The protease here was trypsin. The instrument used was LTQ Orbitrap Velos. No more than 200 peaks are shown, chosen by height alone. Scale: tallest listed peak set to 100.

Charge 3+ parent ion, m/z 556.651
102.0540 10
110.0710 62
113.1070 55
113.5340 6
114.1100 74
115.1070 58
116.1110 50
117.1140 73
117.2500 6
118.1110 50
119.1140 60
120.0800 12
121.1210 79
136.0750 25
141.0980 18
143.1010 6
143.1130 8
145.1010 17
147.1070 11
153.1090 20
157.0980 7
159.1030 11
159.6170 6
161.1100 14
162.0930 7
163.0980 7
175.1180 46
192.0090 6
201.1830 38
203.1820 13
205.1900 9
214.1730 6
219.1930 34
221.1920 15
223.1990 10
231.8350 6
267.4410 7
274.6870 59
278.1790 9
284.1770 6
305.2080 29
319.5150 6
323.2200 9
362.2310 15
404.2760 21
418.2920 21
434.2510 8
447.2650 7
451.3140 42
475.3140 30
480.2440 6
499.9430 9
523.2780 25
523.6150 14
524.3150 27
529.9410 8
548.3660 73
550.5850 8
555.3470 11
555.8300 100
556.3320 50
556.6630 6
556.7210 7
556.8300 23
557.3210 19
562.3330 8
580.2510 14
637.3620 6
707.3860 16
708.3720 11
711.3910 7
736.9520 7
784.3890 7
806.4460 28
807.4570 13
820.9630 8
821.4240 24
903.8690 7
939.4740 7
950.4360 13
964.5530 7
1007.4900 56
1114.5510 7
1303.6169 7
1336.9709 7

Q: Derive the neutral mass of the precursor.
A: 1666.931 Da, obtained as 3 × (m/z − 1.00728).

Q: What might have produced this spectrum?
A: [iTRAQ8plex]-GISSGDEGIPK[iTRAQ8plex]
How sure: high, 99%
Not ruled out: none

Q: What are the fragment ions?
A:
121.12,tag reporter
114.11,tag reporter
117.11,tag reporter
548.37,y2
119.11,tag reporter
274.69,y2^2
115.11,tag reporter
1007.49,b8
113.11,tag reporter
116.11,tag reporter
118.11,tag reporter
451.31,y1
475.31,b2
305.21,intact tag
821.42,b6
362.23,b1
102.05,imm E

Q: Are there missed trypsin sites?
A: Missed cleavages: none.

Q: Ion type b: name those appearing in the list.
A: b1, b2, b6 and b8.

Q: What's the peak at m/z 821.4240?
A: m/z 821.4240 is due to b6, that is, the first 6 residues (GISSGD), charge 1+.

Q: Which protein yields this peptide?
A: Uncharacterized protein (PTTT1_LOCUS40719, A0A8J9SDX5), residues 206 to 216.